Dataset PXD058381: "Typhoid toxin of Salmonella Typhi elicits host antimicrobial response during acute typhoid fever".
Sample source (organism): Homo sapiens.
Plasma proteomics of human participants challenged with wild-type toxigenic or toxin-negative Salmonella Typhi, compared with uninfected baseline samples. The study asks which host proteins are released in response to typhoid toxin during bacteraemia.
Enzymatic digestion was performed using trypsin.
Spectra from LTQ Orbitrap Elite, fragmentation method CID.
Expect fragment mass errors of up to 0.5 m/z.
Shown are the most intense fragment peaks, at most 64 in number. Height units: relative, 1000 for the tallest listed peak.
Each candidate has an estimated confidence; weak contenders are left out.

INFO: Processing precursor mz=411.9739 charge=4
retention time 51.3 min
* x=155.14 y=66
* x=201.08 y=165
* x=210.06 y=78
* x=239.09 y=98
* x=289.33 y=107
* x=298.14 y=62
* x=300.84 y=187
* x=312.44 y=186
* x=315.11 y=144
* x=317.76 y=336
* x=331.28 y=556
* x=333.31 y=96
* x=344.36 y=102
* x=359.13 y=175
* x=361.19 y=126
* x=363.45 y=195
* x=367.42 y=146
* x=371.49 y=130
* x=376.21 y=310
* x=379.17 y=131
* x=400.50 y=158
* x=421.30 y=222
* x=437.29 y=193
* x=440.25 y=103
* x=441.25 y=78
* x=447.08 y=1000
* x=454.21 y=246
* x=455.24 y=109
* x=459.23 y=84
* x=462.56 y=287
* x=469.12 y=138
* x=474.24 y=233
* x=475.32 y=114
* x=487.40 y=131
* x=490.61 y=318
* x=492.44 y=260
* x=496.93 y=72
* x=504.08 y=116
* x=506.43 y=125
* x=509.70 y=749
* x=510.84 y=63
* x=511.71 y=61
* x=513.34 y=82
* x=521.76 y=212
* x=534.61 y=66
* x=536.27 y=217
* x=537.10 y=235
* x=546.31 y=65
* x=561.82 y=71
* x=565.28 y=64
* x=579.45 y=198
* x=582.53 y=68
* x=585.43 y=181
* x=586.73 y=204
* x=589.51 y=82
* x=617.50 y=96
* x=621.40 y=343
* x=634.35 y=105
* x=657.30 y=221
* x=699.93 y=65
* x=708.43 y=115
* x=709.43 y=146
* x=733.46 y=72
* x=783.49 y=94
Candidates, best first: {"RNESLTATDGLRGVR": 0.55, "TVPDKVQGVSVSNSAR via the M+1 peak": 0.10}
Fragment ions, assuming the first:
* x=155.14 y=66 n/a
* x=201.08 y=165 n/a
* x=210.06 y=78 n/a
* x=239.09 y=98 n/a
* x=289.33 y=107 n/a
* x=298.14 y=62 n/a
* x=300.84 y=187 b5 2+ or y5 2+
* x=312.44 y=186 n/a
* x=315.11 y=144 n/a
* x=317.76 y=336 n/a
* x=331.28 y=556 y3
* x=333.31 y=96 n/a
* x=344.36 y=102 n/a
* x=359.13 y=175 n/a
* x=361.19 y=126 n/a
* x=363.45 y=195 n/a
* x=367.42 y=146 n/a
* x=371.49 y=130 n/a
* x=376.21 y=310 n/a
* x=379.17 y=131 n/a
* x=400.50 y=158 n/a
* x=421.30 y=222 n/a
* x=437.29 y=193 y8 2+ or b8 2+
* x=440.25 y=103 n/a
* x=441.25 y=78 n/a
* x=447.08 y=1000 n/a
* x=454.21 y=246 n/a
* x=455.24 y=109 n/a
* x=459.23 y=84 y13 3+ or a4
* x=462.56 y=287 n/a
* x=469.12 y=138 n/a
* x=474.24 y=233 n/a
* x=475.32 y=114 n/a
* x=487.40 y=131 y4
* x=490.61 y=318 n/a
* x=492.44 y=260 n/a
* x=496.93 y=72 n/a
* x=504.08 y=116 n/a
* x=506.43 y=125 n/a
* x=509.70 y=749 n/a
* x=510.84 y=63 n/a
* x=511.71 y=61 n/a
* x=513.34 y=82 n/a
* x=521.76 y=212 n/a
* x=534.61 y=66 n/a
* x=536.27 y=217 n/a
* x=537.10 y=235 n/a
* x=546.31 y=65 n/a
* x=561.82 y=71 n/a
* x=565.28 y=64 n/a
* x=579.45 y=198 n/a
* x=582.53 y=68 n/a
* x=585.43 y=181 n/a
* x=586.73 y=204 n/a
* x=589.51 y=82 n/a
* x=617.50 y=96 n/a
* x=621.40 y=343 n/a
* x=634.35 y=105 n/a
* x=657.30 y=221 y6
* x=699.93 y=65 n/a
* x=708.43 y=115 n/a
* x=709.43 y=146 n/a
* x=733.46 y=72 n/a
* x=783.49 y=94 n/a